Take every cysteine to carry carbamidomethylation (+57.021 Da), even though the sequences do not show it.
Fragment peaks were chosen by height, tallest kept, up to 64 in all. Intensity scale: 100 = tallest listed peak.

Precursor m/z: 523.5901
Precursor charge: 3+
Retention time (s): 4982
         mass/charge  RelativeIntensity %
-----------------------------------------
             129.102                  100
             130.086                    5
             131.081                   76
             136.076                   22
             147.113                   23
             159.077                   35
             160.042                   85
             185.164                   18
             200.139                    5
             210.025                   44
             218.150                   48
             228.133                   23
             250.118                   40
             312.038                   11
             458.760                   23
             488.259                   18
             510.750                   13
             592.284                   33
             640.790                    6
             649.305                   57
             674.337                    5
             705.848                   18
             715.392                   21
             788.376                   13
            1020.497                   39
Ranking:
#1 SAINYSEDSLRDAK, probability 0.90
Theoretical neutral mass: 1567.7478 Da
Error: +0.4 ppm
Explained intensity: 64%
Protein match: Cysteine--tRNA ligase (cysS, Q88IU4)
Protein positions: 300-313
Protein's organism: Pseudomonas putida
Marked peaks: 147.113 = y1; 218.150 = y2; 1020.497 = y9; 510.750 = y9^2+; 592.284 = y10^2+; 649.305 = y11^2+; 705.848 = y12^2+; 159.077 = b2; 129.102 = y1-H2O; 130.086 = y1-NH3; 200.139 = y2-H2O; 640.790 = y11-NH3^2+; 131.081 = a2; 228.133 = internal IN; 136.076 = Imm-Y

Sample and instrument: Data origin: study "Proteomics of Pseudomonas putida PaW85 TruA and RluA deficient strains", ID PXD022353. The sample originates from Pseudomonas putida KT2440. Experimental condition: strain: PaW85 (KT2440 isogenic); material: whole cells; genotype: wild type; medium: M9 glucose + casamino acids; time: mid-log phase. The protein sample was treated with trypsin for digestion. The spectra were recorded on LTQ Orbitrap XL.